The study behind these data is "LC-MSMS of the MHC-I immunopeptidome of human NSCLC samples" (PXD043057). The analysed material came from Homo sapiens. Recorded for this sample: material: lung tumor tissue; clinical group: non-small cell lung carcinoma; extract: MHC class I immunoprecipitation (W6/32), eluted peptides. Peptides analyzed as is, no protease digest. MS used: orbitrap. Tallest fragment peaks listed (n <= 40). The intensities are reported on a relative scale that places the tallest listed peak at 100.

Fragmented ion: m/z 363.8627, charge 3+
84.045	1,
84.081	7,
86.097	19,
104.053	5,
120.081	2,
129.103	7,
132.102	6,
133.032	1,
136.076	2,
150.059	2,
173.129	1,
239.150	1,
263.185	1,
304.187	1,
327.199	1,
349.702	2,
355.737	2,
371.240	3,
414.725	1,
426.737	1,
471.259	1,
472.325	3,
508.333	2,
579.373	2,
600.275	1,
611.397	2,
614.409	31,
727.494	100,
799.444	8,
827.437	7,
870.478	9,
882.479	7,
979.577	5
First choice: KVQDAREML, probability 90%; alternatively NIDKAREIM, probability 10%
Bond coverage: 4 of 8; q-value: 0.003; Precursor neutral mass: 1088.566 Da; Residues whose order the peaks leave open: K1-D4, A5-R6
Peak assignments (top candidate): Imm-E-H2O = 84.045 | Imm-K-NH3 = 84.081 | Imm-L/I = 86.097 | Imm-M = 104.053 | y1 = 132.102 | b6++ = 349.702 | b4 = 471.259 | a7 = 799.444 | b7 = 827.437